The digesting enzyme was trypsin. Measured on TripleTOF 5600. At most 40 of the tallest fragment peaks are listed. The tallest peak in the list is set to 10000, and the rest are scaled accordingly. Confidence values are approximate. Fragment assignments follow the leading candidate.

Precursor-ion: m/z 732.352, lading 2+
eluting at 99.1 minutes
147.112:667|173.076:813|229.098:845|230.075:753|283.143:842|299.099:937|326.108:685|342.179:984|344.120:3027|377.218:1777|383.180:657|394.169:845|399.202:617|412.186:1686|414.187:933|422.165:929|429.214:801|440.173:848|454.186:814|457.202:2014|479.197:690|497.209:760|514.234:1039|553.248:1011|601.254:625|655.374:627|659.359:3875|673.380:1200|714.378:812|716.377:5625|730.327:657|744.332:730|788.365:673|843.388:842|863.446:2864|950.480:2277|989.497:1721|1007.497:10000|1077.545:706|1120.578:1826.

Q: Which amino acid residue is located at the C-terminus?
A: K, lysine.

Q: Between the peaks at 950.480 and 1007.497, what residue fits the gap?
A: Delta = 57.017; match: glycine (G) (residue mass 57.021).

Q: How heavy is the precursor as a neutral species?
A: 1462.689 Da, where the mass equals 2 times (m/z − 1.00728).

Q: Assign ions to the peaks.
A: {"y1": 147.11, "b3": 230.08, "b4-H2O": 326.11, "internal GGNL": 342.18, "b4": 344.12, "y3": 377.22, "b5-NH3": 440.17, "b5": 457.20, "b6-NH3": 497.21, "b6": 514.23, "b7": 601.25, "y6": 659.36, "y7": 716.38, "b8-H2O": 730.33, "y8": 863.45, "y9": 950.48, "y10-H2O": 989.50, "y10": 1007.50, "y11": 1120.58}

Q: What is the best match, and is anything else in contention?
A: {"DGGNLGSFGPGQMVK": 0.99}